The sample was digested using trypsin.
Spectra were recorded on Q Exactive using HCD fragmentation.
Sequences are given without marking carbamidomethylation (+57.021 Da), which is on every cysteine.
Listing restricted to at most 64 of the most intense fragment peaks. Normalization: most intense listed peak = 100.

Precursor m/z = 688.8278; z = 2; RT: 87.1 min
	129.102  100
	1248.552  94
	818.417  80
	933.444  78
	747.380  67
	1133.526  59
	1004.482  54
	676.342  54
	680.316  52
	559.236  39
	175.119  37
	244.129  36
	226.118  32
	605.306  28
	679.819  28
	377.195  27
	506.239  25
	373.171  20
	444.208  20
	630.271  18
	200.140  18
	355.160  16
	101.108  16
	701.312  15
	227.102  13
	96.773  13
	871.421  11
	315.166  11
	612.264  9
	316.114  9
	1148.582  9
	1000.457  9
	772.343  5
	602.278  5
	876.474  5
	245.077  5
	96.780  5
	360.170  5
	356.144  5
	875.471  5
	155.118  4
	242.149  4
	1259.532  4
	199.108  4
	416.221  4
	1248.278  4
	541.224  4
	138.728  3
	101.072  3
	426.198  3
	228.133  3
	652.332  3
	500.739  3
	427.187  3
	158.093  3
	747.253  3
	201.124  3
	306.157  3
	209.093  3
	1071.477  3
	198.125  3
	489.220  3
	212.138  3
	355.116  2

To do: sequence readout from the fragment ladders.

Since the precursor at m/z 688.8278 has charge 2+, its neutral mass is 1375.641 Da.

y-ion series, C-terminus onward, starting at 19.018 (water plus a proton):
y1 175.119: +156.101 = R
y2 306.157: +131.038 = M
y3 377.195: +71.038 = A
y4 506.239: +129.044 = E
y5 605.306: +99.067 = V
y6 676.342: +71.036 = A
y7 747.380: +71.038 = A
y8 818.417: +71.037 = A
y9 933.444: +115.027 = D
y10 1004.482: +71.038 = A
y11 1133.526: +129.044 = E
y12 1248.552: +115.026 = D
Gap from the last y ion to MH+: 128.10 = K

In the b series, reading runs from the N-terminus and begins at a proton (1.007):
b2 244.129: +243.122 = a gap (could be D + K, or R + S, in either order)
b3 373.171: +129.042 = E
b4 444.208: +71.037 = A
b5 559.236: +115.028 = D
b6 630.271: +71.035 = A
b7 701.312: +71.041 = A
b8 772.343: +71.031 = A
b9 871.421: +99.078 = V
b10 1000.457: +129.036 = E
What is left from the last b ion to MH+ less water: 358.18 = a stretch of undetermined residues

The peptide comes out as KDEADAAAVEAMR, calculated mass 1375.640 Da.

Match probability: 99%
Interpreted peaks: 101.108: a1, 158.093: y1-NH3, 175.119: y1, 226.118: b2-H2O, 227.102: b2-NH3, 242.149: int AAV, 244.129: b2, 245.077: int DE, 306.157: y2, 316.114: int DEA, 355.160: b3-H2O, 356.144: b3-NH3, 360.170: y3-NH3, 373.171: b3, 377.195: y3, 426.198: b4-H2O, 444.208: b4, 506.239: y4, 541.224: b5-H2O, 559.236: b5, 602.278: a6, 605.306: y5, 612.264: b6-H2O, 630.271: b6, 676.342: y6, 679.819: p-H2O 2+, 680.316: p-NH3 2+, 701.312: b7, 747.380: y7, 772.343: b8, 818.417: y8, 871.421: b9, 933.444: y9, 1000.457: b10, 1004.482: y10, 1133.526: y11, 1248.552: y12